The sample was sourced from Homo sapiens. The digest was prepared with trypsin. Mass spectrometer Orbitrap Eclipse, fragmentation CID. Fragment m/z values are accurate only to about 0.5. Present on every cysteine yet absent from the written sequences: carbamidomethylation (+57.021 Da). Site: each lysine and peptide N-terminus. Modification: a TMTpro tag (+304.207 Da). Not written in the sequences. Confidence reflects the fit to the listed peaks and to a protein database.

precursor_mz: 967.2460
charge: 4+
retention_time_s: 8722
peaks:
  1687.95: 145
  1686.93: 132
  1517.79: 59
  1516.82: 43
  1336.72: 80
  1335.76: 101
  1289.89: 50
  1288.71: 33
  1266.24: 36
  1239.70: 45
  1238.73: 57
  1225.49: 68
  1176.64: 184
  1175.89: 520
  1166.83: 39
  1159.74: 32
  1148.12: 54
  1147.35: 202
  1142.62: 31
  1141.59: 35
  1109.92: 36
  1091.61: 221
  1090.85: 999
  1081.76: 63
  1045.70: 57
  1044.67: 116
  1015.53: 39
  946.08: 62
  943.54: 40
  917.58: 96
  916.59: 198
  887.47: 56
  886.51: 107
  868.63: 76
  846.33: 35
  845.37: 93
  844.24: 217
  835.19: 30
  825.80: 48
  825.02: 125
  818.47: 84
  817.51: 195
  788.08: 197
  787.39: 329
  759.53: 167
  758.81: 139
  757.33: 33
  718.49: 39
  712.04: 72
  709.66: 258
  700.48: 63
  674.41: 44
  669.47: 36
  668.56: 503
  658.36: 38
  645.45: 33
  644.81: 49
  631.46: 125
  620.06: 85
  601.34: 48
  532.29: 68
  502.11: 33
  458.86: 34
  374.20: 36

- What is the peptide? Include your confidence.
  QVVSVVQDEEVGLPFEASPESPPPASPDGVTEIR
Conf.: 99%

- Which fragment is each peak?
  532.29 b2, 620.06 y12++, 631.46 b3, 668.56 y13++, 674.41 y6, 700.48 b4-H2O, 709.66 b10++, 712.04 y14++, 718.49 b4, 787.39 b12++, 817.51 b5, 818.47 b5 M+1, 825.02 y16++, 844.24 b13++, 886.51 y8, 887.47 y8 M+1, 916.59 b6, 917.58 b6 M+1, 1044.67 b7, 1045.70 b7 M+1, 1090.85 y21++, 1141.59 y11, 1147.35 y22++, 1159.74 b8, 1175.89 y23++, 1238.73 y12, 1239.70 y12 M+1, 1266.24 b21++, 1288.71 b9, 1289.89 y25++, 1335.76 y13, 1336.72 y13 M+1, 1516.82 b11, 1686.93 b13, 1687.95 b13 M+1

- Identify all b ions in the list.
  b2, b3, b4, b5, b6, b7, b8, b9, b10, b11, b12, b13 and b21.